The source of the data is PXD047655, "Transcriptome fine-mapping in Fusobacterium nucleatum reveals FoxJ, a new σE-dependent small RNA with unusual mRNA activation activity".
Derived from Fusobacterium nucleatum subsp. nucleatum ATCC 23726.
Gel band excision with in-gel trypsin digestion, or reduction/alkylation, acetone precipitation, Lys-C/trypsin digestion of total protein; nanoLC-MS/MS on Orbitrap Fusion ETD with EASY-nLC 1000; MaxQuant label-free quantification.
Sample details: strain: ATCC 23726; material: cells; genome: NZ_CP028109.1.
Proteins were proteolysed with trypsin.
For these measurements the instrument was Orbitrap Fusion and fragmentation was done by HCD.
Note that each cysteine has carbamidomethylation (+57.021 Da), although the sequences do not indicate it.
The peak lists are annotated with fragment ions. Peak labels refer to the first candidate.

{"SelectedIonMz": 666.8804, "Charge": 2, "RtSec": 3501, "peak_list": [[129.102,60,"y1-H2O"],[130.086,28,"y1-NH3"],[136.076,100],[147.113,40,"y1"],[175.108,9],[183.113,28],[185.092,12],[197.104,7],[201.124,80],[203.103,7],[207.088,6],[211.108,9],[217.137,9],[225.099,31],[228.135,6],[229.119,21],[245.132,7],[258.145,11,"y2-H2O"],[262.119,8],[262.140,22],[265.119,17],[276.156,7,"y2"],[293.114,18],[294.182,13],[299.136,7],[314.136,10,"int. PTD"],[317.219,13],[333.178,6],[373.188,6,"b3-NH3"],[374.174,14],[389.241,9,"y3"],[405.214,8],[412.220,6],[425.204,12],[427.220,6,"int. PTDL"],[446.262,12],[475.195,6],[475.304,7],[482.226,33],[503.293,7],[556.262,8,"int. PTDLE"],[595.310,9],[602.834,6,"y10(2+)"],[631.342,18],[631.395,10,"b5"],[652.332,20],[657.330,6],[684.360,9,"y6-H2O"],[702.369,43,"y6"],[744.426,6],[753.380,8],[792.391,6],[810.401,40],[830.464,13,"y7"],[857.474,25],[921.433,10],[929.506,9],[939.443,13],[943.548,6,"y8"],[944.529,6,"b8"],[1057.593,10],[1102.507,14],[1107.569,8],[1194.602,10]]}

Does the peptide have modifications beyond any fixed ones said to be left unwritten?
Negative.

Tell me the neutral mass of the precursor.
Evaluating 2 × (m/z − 1.00728) gives 1331.746 Da.

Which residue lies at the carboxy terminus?
Lysine (K).

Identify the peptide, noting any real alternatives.
KFNLKPTDLEK (very high)

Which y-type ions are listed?
y1, y2, y3, y6, y7, y8 and y10.

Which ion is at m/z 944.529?
m/z 944.529, ion b8, the first 8 residues (KFNLKPTD), charge 1+.

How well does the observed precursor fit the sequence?
Expected m/z 666.8797; deviation +1.0 ppm.